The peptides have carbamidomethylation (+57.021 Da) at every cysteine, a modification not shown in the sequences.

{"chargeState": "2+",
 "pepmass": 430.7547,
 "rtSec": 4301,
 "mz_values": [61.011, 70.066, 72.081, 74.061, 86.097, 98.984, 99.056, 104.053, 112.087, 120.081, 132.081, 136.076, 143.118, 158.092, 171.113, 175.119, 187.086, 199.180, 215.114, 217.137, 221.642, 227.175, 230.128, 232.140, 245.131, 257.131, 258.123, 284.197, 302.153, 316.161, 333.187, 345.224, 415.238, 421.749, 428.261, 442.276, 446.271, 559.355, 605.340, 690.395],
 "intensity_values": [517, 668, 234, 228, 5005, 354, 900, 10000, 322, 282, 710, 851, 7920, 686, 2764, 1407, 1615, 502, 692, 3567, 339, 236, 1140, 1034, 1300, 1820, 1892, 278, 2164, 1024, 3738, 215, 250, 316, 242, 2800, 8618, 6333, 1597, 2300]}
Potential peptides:
#1 GLMLITGR (99%)
Intensity explained: 79%
Bonds covered: 6 of 7
Source protein: Glycogen debranching enzyme (agla, A0A8C4DB78)
Taxon: Dicentrarchus labrax
Assignments: 175.119: y1; 232.140: y2; 333.187: y3; 446.271: y4; 559.355: y5; 690.395: y6; 171.113: b2; 302.153: b3; 415.238: b4; 158.092: y1-NH3; 215.114: y2-NH3; 316.161: y3-NH3; 428.261: y4-H2O; 143.118: a2; 421.749: prec-H2O^2; 199.180: int. LI-CO; 217.137: int. LM-CO; 227.175: int. LI; 245.131: int. LM; 74.061: imm(T); 86.097: imm(L/I); 104.053: imm(M); 112.087: imm(R-NH3)

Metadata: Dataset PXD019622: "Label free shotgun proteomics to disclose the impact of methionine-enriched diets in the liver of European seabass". Taxon: Dicentrarchus labrax. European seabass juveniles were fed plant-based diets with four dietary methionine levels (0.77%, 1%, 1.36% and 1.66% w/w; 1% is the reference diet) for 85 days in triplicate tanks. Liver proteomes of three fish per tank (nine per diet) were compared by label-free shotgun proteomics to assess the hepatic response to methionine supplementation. Experimental condition: material: liver; time: 85 days of feeding. The digesting enzyme was trypsin. Recorded on Q Exactive.